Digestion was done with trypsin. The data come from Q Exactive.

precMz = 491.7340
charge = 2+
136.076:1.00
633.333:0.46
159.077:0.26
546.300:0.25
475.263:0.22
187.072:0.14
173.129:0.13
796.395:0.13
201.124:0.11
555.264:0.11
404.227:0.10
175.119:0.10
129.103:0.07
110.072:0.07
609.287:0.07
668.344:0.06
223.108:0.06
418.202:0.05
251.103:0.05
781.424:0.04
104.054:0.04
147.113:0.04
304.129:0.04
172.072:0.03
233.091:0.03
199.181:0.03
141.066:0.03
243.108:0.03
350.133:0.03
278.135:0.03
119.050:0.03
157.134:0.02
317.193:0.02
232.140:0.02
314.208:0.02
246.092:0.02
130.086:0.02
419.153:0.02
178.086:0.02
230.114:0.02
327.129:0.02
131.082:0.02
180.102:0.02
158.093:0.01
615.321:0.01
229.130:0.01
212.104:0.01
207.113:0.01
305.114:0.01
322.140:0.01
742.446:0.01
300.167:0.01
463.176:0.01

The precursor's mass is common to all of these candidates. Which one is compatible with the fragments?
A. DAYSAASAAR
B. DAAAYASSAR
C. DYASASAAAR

Answer: A

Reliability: 99%
Peak labels: immonium Y at 136.076, y7 at 633.333, a2 at 159.077, y6 at 546.300, y5 at 475.263, b2 at 187.072, y8 at 796.395, y4 at 404.227, y1 at 175.119, YS-CO internal at 223.108, YS internal at 251.103, YS-H2O internal at 233.091, b3 at 350.133, y3 at 317.193, b4-H2O at 419.153, SAA internal at 230.114, y1-NH3 at 158.093, y7-H2O at 615.321, y2-NH3 at 229.130, SAA-H2O internal at 212.104, a3 at 322.140, y3-NH3 at 300.167